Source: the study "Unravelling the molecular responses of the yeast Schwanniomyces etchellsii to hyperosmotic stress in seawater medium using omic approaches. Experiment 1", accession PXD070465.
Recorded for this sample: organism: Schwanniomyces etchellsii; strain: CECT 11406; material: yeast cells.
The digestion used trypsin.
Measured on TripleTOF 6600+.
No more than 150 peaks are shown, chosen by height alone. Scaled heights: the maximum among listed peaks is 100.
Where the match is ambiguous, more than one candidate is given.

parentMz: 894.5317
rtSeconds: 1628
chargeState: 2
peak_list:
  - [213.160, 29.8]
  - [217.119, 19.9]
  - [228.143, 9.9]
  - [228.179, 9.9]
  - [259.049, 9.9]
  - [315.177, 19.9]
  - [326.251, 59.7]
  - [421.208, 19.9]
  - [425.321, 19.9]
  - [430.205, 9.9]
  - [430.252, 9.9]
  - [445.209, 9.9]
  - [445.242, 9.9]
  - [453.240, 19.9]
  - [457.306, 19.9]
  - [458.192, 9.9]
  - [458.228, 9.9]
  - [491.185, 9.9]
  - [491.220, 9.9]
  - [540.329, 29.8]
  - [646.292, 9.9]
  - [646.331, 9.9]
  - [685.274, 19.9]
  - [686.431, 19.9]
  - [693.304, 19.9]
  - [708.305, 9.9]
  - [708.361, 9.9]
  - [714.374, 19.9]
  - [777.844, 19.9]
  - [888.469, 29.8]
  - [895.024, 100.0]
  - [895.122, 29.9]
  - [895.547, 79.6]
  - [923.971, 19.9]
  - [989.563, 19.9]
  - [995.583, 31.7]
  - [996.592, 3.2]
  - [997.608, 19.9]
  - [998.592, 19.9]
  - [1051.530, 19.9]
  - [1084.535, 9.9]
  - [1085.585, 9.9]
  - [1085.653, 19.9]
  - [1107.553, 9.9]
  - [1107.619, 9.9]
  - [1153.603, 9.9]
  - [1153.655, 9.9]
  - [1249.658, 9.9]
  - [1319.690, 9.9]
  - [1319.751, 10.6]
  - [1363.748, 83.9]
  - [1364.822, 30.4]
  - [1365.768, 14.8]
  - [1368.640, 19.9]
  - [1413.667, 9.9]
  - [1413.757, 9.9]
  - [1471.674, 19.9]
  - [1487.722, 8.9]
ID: VLLVPLSSHADLSPIVK
P(correct): 0.60
Other contenders: something else (confidence 0.40)
Neutral mass: 1787.049 Da
Fragment assignments:
y(13): 1363.748
b(2): 213.160
b(4): 425.321
y(11): 1153.603
y(12)-NH3: 1249.658